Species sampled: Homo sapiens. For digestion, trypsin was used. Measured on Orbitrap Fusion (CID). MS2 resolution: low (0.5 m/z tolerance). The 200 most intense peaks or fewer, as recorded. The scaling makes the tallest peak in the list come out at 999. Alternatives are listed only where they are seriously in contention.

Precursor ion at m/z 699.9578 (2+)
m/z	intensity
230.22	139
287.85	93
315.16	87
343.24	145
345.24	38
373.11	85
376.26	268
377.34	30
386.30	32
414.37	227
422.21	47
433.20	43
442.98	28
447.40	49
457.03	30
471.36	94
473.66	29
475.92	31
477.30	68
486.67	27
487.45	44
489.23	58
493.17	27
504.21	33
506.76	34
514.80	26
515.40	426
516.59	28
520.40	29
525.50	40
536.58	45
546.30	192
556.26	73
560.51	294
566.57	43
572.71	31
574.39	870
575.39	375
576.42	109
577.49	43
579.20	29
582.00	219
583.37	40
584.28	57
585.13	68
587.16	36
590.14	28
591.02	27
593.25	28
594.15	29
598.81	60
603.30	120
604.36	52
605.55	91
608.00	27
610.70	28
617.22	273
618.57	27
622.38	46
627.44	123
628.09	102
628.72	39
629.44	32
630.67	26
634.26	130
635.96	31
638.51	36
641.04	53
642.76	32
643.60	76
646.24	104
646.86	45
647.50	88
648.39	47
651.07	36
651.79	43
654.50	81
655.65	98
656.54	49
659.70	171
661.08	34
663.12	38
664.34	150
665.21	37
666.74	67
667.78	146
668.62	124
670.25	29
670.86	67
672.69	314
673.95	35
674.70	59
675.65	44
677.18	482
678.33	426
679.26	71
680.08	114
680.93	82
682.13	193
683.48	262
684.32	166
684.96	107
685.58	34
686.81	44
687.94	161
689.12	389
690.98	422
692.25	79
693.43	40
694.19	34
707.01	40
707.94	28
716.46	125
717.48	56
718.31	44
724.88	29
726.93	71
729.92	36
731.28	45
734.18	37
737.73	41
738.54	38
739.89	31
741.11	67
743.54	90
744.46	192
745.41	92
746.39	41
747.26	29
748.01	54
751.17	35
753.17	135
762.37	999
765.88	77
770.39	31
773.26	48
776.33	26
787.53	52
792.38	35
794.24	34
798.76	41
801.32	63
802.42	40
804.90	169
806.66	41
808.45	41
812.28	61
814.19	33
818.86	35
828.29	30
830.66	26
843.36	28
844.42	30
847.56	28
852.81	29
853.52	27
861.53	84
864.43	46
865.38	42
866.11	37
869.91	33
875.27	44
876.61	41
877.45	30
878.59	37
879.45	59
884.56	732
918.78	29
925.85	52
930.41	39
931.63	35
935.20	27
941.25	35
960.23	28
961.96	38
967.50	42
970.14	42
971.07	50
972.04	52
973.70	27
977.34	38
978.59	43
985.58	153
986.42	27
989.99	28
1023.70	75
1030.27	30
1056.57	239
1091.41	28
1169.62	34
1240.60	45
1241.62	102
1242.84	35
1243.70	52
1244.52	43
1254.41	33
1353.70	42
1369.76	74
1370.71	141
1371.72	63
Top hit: (+229.16)-LATPAGLK(+42.01)K(+229.16) (very high)
Mods: a TMT 6/10/11-plex tag on the N-terminus, acetylation on K8 and a TMT 6/10/11-plex tag on K9
Mass error: -0.1 ppm
Intensity explained: 21%
Backbone bonds with an ion: 8 of 8
Taxon: Homo sapiens
Neutral mass: 1397.901 Da
Residues the ladder does not order: none
Explained peaks:
376.26 → y1
546.30 → y2
659.70 → y3
716.46 → y4
787.53 → y5
884.56 → y6
985.58 → y7
1056.57 → y8
343.24 → b1
414.37 → b2
515.40 → b3
683.48 → b5
853.52 → b7
1023.70 → b8
315.16 → a1
386.30 → a2
690.98 → precursor-H2O^2
377.34 → y1 isotope
516.59 → b3 isotope
717.48 → y4 isotope
986.42 → y7 isotope